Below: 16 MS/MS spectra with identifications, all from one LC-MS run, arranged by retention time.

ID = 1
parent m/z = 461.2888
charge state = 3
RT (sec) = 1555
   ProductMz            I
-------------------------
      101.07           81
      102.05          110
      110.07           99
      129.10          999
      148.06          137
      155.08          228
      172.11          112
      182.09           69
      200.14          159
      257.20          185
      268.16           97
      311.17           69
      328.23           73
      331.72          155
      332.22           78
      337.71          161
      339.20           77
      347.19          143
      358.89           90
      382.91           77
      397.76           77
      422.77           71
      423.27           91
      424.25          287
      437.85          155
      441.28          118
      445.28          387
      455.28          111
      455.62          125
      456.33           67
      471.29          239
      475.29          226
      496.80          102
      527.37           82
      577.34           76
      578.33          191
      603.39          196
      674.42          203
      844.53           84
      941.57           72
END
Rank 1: QAKLPGIAKKKAE (prob. 99%)
Molecular formula: C62H112N18O17
Calculated monoisotopic mass: 1380.8453 Da
Precursor mass error: -0.5 ppm
Source protein: Reticulon-3 (RTN3, O95197)
Location: 1020-1032
Matched peaks:
101.07,a1
102.05,immonium E
148.06,y1
155.08,internal-PG
172.11,a2
182.09,b2-H2O
200.14,internal-AK
257.20,internal-KK
268.16,internal-LPG
311.17,b3-NH3
328.23,internal-AKK
337.71,y6^2
339.20,internal-PGIA
347.19,y3
422.77,y8^2
423.27,b4-H2O
424.25,b4-NH3
441.28,b4
445.28,b9-H2O^2
455.28,precursor-H2O^3
455.62,precursor-H2O^3 13C
456.33,internal-AKKK
471.29,y9^2
475.29,y4
577.34,b6-H2O
578.33,b6-NH3
603.39,y5
674.42,y6
844.53,y8
941.57,y9

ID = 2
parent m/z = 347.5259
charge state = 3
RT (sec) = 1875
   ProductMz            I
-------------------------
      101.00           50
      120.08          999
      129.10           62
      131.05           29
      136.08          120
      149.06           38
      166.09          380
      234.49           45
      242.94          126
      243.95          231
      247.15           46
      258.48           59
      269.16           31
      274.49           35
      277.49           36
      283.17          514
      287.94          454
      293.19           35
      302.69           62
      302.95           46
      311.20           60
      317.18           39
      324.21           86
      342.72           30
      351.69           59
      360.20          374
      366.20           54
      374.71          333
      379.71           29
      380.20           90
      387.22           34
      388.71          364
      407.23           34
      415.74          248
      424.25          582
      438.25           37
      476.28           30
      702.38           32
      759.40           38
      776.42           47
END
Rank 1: YRRKDGVF (prob. 98%)
Molecular formula: C47H73N15O12
Calculated monoisotopic mass: 1039.5563 Da
Precursor mass error: -0.4 ppm
Source protein: Large ribosomal subunit protein uL14 (RPL23, P62829)
Location: 88-95
Matched peaks:
120.08,immonium F
136.08,immonium Y
166.09,y1
302.69,b4^2
351.69,b5-NH3^2
360.20,b5^2
379.71,b6-H2O^2
380.20,b6-NH3^2
388.71,b6^2
438.25,b7^2
476.28,b3
702.38,b5-NH3
759.40,b6-NH3
776.42,b6

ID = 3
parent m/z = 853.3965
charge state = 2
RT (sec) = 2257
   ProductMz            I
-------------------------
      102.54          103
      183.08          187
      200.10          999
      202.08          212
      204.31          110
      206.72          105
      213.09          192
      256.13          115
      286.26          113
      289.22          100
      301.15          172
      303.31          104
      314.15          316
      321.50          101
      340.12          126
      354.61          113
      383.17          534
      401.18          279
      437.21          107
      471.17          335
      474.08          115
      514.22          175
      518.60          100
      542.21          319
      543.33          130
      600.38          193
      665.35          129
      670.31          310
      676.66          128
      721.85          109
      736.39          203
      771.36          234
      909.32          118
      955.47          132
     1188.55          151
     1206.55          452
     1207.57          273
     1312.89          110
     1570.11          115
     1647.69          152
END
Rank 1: AQNSVPDEEAKTTTTN (prob. 90%)
Molecular formula: C68H112N20O31
Calculated monoisotopic mass: 1704.7802 Da
Precursor mass error: -1.0 ppm
Source protein: Caldesmon (CALD1, Q05682)
Location: 70-85
Matched peaks:
183.08,b2-NH3
200.10,b2
202.08,internal-NS
213.09,internal-PD
314.15,b3
383.17,b4-H2O
401.18,b4
471.17,internal-PDEE
542.21,internal-PDEEA
665.35,y6
670.31,internal-PDEEAK
736.39,y7
1188.55,y11-H2O
1206.55,y11

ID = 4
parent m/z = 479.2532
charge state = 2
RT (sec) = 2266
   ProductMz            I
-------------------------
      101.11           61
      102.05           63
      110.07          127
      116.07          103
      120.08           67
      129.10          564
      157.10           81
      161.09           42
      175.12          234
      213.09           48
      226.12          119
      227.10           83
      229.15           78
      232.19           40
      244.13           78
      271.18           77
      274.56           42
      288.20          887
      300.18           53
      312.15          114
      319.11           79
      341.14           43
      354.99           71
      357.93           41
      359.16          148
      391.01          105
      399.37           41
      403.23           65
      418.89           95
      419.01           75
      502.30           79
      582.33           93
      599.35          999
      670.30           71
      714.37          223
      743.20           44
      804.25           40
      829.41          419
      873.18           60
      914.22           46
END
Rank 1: KDDPVDLR (prob. 99%)
Molecular formula: C40H68N12O15
Calculated monoisotopic mass: 956.4927 Da
Precursor mass error: -0.9 ppm
Source protein: Thyroid hormone receptor-associated protein 3 (THRAP3, Q9Y2W1)
Location: 711-718
Matched peaks:
101.11,a1
175.12,y1
213.09,internal-DP
226.12,b2-H2O
227.10,b2-NH3
244.13,b2
271.18,y2-NH3
288.20,y2
300.18,y5^2
312.15,internal-DPV
341.14,b3-H2O
359.16,b3
403.23,y3
502.30,y4
582.33,y5-NH3
599.35,y5
670.30,b6
714.37,y6
829.41,y7

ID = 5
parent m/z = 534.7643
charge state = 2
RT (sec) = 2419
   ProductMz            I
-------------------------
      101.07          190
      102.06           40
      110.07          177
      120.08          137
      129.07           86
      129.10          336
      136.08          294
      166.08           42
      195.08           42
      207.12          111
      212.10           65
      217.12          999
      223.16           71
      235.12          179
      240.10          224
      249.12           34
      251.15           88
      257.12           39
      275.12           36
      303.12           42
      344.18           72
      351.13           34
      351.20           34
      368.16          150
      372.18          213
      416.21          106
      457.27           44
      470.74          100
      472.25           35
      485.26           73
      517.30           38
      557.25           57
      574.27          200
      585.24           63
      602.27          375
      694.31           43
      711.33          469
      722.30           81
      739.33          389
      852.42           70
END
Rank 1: [Gln->pyro-Glu]-QQQPHHIPT (prob. 98%)
Molecular formula: C47H69N15O14
Calculated monoisotopic mass: 1067.5148 Da
Precursor mass error: -0.7 ppm
Source protein: LIM and SH3 domain protein 1 (LASP1, Q14847)
Location: 158-166
Matched peaks:
101.07,immonium Q
102.06,y1-H2O
110.07,immonium H
207.12,internal-PH-CO
212.10,a2
217.12,y2
223.16,internal-HI-CO
235.12,internal-PH
240.10,b2
251.15,internal-HI
257.12,internal-QQ
275.12,internal-HH
351.13,b3-NH3
368.16,b3
372.18,internal-PHH
485.26,internal-PHHI
574.27,a5
585.24,b5-NH3
602.27,b5
711.33,a6
722.30,b6-NH3
739.33,b6
852.42,b7

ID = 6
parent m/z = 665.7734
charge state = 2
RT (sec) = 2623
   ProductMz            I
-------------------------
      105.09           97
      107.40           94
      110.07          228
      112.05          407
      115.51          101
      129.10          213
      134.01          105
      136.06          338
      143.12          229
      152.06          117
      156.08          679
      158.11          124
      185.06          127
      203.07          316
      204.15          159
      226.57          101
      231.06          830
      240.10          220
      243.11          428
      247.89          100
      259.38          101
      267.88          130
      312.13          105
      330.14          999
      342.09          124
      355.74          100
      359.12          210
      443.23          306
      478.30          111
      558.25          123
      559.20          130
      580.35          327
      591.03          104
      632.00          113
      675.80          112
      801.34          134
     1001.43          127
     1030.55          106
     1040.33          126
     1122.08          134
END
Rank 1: DDVAEQDDISSH (prob. 99%)
Molecular formula: C52H79N15O26
Calculated monoisotopic mass: 1329.5321 Da
Precursor mass error: +0.1 ppm
Source protein: FYN-binding protein 1 (FYB1, O15117)
Location: 596-607
Matched peaks:
110.07,immonium H
156.08,y1
203.07,a2
231.06,b2
243.11,y2
312.13,y3-H2O
330.14,b3
359.12,internal-QDD
443.23,y4
558.25,y5
801.34,y7
1001.43,y9

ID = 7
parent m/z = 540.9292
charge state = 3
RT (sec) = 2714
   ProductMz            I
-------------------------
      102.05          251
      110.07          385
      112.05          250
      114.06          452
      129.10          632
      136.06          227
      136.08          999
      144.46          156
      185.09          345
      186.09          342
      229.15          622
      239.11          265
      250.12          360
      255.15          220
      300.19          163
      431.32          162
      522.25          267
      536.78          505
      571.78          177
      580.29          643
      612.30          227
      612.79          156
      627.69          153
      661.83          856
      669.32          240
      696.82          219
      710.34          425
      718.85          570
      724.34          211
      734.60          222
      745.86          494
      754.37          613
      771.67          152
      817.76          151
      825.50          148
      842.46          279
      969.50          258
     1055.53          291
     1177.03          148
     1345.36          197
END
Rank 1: [Acetyl]-AANYSSTSTRREHV (prob. 90%)
Molecular formula: C66H105N23O25
Calculated monoisotopic mass: 1619.7652 Da
Precursor mass error: +0.4 ppm
Source protein: Transmembrane protein 43 (TMEM43, Q9BTV4)
Location: 2-15
Matched peaks:
102.05,immonium E
110.07,immonium H
114.06,b1
136.08,immonium Y
185.09,b2
186.09,internal-AN
255.15,y2
536.78,y9^2
571.78,y10-NH3^2
580.29,y10^2
661.83,y11^2
710.34,y12-NH3^2
718.85,y12^2
745.86,y13-NH3^2
754.37,y13^2
1055.53,y9-NH3

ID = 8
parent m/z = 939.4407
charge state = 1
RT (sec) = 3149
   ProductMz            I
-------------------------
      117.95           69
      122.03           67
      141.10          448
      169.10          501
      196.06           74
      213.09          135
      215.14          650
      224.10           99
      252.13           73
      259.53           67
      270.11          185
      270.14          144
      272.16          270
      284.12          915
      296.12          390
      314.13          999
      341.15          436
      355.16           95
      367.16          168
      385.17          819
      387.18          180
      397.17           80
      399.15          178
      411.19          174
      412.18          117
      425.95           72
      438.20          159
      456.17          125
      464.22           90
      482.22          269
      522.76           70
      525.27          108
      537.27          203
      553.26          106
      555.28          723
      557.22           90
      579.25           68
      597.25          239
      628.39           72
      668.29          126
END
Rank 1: APTDPADGPV (prob. 99%)
Molecular formula: C40H62N10O16
Calculated monoisotopic mass: 938.4345 Da
Precursor mass error: -1.2 ppm
Source protein: Proteolipid protein 2 (PLP2, Q04941)
Location: 143-152
Matched peaks:
141.10,a2
169.10,b2
213.09,internal-DP
215.14,y2
270.11,internal-DGP
270.14,b3
272.16,y3
284.12,internal-DPA
296.12,internal-PTD-H2O
314.13,internal-PTD
341.15,internal-PADG
385.17,b4
387.18,y4
399.15,internal-DPAD
411.19,internal-PTDP
438.20,internal-PADGP
464.22,b5-H2O
482.22,b5
525.27,a6
537.27,y6-H2O
553.26,b6
555.28,y6
597.25,internal-PTDPAD
668.29,b7

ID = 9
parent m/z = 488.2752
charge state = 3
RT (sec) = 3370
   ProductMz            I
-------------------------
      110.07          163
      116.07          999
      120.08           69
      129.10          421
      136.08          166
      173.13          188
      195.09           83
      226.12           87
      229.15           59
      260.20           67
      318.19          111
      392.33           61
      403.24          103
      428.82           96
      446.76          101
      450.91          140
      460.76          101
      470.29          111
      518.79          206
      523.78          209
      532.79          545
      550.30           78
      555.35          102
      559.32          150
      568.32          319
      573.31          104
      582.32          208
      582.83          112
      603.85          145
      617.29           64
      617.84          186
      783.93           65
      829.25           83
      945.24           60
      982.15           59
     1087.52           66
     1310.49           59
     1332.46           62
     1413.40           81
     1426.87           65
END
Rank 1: NRVGKVEHGSVALP (prob. 99%)
Molecular formula: C63H107N21O19
Calculated monoisotopic mass: 1461.8052 Da
Precursor mass error: -1.0 ppm
Source protein: Talin-1 (TLN1, Q9Y490)
Location: 437-450
Matched peaks:
110.07,immonium H
116.07,y1
195.09,internal-HG
229.15,y2
460.76,b8^2
518.79,y10^2
523.78,b10-H2O^2
532.79,b10^2
555.35,b5
573.31,b11-H2O^2
582.32,b11^2
617.84,b12^2

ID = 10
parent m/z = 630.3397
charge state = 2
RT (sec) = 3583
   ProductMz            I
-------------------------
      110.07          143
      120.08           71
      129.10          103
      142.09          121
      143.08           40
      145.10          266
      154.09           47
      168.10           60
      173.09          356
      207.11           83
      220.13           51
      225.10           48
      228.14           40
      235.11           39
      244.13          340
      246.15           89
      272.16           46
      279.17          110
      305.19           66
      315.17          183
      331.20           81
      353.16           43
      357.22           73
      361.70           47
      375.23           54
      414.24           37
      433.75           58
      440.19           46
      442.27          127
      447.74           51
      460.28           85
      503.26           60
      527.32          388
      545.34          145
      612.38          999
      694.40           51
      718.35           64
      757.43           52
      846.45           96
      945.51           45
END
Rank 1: TAAAVKSGAHSFI (prob. 99%)
Molecular formula: C56H90N16O17
Calculated monoisotopic mass: 1258.6670 Da
Precursor mass error: -1.7 ppm
Source protein: Antigen peptide transporter 1 (TAP1, Q03518)
Location: 613-625
Matched peaks:
110.07,immonium H
120.08,immonium F
145.10,a2
173.09,b2
244.13,b3
279.17,y2
315.17,b4
353.16,internal-SGAH
414.24,b5
447.74,b10^2
503.26,y4
718.35,y7
757.43,b9
846.45,y8

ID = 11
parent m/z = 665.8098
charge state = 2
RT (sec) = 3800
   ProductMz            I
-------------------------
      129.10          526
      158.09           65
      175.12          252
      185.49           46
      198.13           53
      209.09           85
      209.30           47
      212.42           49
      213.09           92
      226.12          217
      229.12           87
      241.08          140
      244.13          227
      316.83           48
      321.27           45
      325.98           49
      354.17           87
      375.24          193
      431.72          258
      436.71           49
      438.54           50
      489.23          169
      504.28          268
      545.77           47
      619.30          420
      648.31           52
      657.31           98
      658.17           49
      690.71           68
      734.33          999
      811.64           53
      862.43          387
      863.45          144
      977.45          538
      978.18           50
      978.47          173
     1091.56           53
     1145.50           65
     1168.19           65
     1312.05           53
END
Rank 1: [Gln->pyro-Glu]-QELDKDDESLR (prob. 99%)
Molecular formula: C54H87N15O24
Calculated monoisotopic mass: 1329.6048 Da
Precursor mass error: +0.2 ppm
Source protein: Rho GDP-dissociation inhibitor 1 (ARHGDIA, P52565)
Location: 39-49
Matched peaks:
158.09,y1-NH3
175.12,y1
213.09,a2
229.12,internal-LD
241.08,b2
244.13,internal-DK
354.17,b3
375.24,y3
431.72,y7^2
489.23,y8^2
504.28,y4
545.77,y9^2
619.30,y5
657.31,precursor-NH3^2
734.33,y6
862.43,y7
977.45,y8

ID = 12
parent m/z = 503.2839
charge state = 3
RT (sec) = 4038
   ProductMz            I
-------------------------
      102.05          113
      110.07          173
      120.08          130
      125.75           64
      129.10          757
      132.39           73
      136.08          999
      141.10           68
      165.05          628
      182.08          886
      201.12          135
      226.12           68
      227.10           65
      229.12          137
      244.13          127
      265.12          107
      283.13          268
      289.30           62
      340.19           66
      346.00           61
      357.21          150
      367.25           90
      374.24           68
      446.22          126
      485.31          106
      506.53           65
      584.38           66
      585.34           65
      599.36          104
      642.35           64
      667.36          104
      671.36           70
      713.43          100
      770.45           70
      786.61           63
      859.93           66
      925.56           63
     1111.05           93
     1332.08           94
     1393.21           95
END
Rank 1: KDLVKEKVGEVTY (prob. 99%)
Molecular formula: C68H114N16O22
Calculated monoisotopic mass: 1506.8294 Da
Precursor mass error: +0.3 ppm
Source protein: Heterogeneous nuclear ribonucleoprotein M (HNRNPM, P52272)
Location: 88-100
Matched peaks:
102.05,immonium E
136.08,immonium Y
182.08,y1
201.12,internal-VT
226.12,b2-H2O
227.10,b2-NH3
229.12,internal-DL
244.13,b2
265.12,y2-H2O
283.13,y2
340.19,b3-NH3
357.21,b3
485.31,internal-VKEK
584.38,b5
713.43,b6

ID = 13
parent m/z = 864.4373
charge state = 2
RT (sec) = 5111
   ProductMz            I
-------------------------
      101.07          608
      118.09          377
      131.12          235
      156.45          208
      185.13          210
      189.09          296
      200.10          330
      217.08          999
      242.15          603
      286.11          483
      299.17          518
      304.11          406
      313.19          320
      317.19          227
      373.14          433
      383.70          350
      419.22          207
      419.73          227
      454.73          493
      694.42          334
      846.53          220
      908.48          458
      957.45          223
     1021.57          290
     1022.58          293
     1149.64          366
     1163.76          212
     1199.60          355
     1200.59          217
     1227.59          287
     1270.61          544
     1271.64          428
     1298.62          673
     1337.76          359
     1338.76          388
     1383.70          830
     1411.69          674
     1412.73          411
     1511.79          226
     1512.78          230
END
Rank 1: TDSSPNQARAQAALQAV (prob. 99%)
Molecular formula: C70H118N24O27
Calculated monoisotopic mass: 1726.8598 Da
Precursor mass error: +0.1 ppm
Source protein: Polypyrimidine tract-binding protein 1 (PTBP1, P26599)
Location: 138-154
Matched peaks:
101.07,immonium Q
118.09,y1
189.09,a2
217.08,b2
286.11,b3-H2O
299.17,y3-H2O
304.11,b3
313.19,internal-ALQ
317.19,y3
373.14,b4-H2O
957.45,b9
1227.59,b12
1270.61,a13
1298.62,b13
1337.76,y13
1338.76,y13 13C
1383.70,a14
1411.69,b14
1511.79,y15

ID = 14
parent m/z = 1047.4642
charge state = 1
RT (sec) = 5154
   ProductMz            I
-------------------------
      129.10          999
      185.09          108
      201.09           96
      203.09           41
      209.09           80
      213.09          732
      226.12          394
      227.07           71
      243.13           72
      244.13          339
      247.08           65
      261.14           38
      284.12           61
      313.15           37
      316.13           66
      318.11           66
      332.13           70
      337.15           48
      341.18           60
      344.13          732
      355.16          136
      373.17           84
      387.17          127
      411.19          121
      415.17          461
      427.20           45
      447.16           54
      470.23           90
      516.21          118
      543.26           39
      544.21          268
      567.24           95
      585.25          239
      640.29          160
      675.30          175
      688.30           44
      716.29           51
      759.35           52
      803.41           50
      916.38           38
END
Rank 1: [Acetyl]-SDKPDMAEI (prob. 85%); else other (prob. 15%)
Molecular formula: C43H70N10O18S
Calculated monoisotopic mass: 1046.4590 Da
Precursor mass error: -2.0 ppm
Source protein: Thymosin beta-4 (TMSB4X, P62328)
Location: 2-10
Matched peaks:
243.13,y2-H2O
261.14,y2
373.17,b3
470.23,b4
567.24,b5-H2O
585.25,b5
675.30,y6
688.30,a6
716.29,b6
803.41,y7
916.38,b8

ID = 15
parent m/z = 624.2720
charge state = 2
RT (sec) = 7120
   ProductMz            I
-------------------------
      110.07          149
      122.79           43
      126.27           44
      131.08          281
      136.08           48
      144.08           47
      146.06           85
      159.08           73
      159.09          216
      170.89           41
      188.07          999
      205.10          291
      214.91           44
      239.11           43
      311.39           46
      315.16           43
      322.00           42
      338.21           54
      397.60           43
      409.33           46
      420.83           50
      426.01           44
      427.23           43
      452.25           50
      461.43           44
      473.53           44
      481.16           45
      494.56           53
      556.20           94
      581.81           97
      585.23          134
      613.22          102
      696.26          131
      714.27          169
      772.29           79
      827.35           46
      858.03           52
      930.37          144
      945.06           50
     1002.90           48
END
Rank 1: SASDDHTICLW (prob. 99%)
Molecular formula: C53H78N14O19S
Calculated monoisotopic mass: 1246.5288 Da
Precursor mass error: +0.5 ppm
Source protein: Histone-binding protein RBBP4 (RBBP4, Q09028)
Location: 195-205
Matched peaks:
110.07,immonium H
131.08,a2
159.08,b2
159.09,immonium W
205.10,y1
585.23,a6
613.22,b6
696.26,b7-H2O
714.27,b7
827.35,b8
930.37,b9

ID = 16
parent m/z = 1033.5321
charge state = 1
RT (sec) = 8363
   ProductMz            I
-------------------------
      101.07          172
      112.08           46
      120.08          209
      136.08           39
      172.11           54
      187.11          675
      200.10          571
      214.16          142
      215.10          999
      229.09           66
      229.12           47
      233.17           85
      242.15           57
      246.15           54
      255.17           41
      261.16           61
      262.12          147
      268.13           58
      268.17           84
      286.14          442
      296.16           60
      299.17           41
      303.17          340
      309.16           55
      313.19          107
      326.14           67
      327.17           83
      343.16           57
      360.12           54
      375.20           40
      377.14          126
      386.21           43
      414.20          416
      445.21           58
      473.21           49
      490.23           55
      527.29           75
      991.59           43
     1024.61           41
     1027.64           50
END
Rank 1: DVAQIFNNI (prob. 99%)
Molecular formula: C46H72N12O15
Calculated monoisotopic mass: 1032.5240 Da
Precursor mass error: +0.8 ppm
Source protein: Calcium-binding protein 39 (CAB39, Q9Y376)
Location: 97-105
Matched peaks:
101.07,immonium Q
120.08,immonium F
172.11,internal-AQ-CO
187.11,a2
200.10,internal-AQ
214.16,internal-QI-CO
215.10,b2
229.09,internal-NN
233.17,internal-IF-CO
242.15,internal-QI
246.15,y2
261.16,internal-IF
262.12,internal-FN
286.14,b3
313.19,internal-AQI
375.20,internal-IFN
414.20,b4
490.23,y4-NH3
527.29,b5

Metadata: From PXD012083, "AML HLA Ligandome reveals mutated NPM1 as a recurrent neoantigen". Organism(s): Homo sapiens. Sample details: material: peripheral blood mononuclear cells; clinical group: acute myeloid leukemia; extract: HLA-bound peptides (immunoprecipitation). No protease digestion was performed before the peptides were measured. Ions fragmented via HCD.